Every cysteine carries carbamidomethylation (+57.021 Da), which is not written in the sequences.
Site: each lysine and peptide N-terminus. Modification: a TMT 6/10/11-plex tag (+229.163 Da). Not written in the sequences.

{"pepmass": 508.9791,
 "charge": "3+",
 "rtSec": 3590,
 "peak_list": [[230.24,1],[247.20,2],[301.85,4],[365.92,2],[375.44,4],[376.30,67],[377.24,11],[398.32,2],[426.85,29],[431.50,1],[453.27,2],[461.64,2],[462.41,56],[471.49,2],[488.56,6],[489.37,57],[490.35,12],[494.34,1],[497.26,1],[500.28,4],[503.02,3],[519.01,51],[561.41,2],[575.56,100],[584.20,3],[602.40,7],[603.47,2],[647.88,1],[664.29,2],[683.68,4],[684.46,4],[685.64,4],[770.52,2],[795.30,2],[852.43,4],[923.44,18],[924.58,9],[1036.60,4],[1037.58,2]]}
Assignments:
ion	m/z
y1 +K	376.30
y2 +I	489.37
y3 +L	602.40
y3++	301.85
b6	852.43
b6++	426.85
b7 +A	923.44
b7++	462.41
b8 +L	1036.60
b8++	519.01
b9++ +I	575.56
b7-H2O++	453.27
prec-H2O+++	503.02
y1 13C	377.24
y2 13C	490.35
y3 13C	603.47
b7 13C	924.58
b8 13C	1037.58
Leading candidate: SALYMGALIK - very strong
Precursor mass error: +0.2 ppm; Intensity explained: 89%; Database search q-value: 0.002; From protein: Retinal dehydrogenase 2 (ALDH1A2, O94788); Taxon: Homo sapiens; Termini: one end was not made by the enzyme; Order not fixed by the main ion series: S1-G6

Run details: organism=Homo sapiens. Conditions of this sample: material: cells (streptavidin-enriched proximity-labeled proteins); genotype: doxycycline-inducible AT1R-APEX overexpression; extract: biotin-streptavidin enrichment; method: TMT multiplexed labeling, Orbitrap. Digested with trypsin. Precursors were fragmented using CID. Expect fragment mass errors of up to 0.5 m/z.